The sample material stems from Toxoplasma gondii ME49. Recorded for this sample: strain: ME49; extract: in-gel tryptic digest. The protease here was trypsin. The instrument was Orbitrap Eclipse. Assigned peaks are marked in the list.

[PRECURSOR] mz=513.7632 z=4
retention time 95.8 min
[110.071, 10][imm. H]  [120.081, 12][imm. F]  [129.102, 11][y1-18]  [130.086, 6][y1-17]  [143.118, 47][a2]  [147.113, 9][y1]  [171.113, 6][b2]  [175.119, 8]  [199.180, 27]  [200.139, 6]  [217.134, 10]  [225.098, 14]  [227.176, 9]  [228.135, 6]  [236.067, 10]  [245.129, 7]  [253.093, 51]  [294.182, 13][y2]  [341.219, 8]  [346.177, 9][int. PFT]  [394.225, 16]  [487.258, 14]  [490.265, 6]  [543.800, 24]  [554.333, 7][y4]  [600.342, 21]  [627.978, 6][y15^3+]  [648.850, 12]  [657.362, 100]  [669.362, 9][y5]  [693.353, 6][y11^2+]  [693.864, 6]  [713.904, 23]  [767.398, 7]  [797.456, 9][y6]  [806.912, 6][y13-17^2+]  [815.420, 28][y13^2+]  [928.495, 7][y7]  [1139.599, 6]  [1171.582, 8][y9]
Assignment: GLDHPFTLNEMKDFLFK
Estimated confidence: confident, 99%
Modified residues: none
Elemental formula: C96H142N22O26S
Calculated monoisotopic mass: 2051.0186 Da
Precursor error: +2.5 ppm
Matched intensity: 35%
Backbone bonds with an ion: 10 of 16
Organism: Toxoplasma gondii
Order not fixed by the main ion series: G1-L2, D3-H4, P5-F6, T7-L8, N9-E10, F14-L15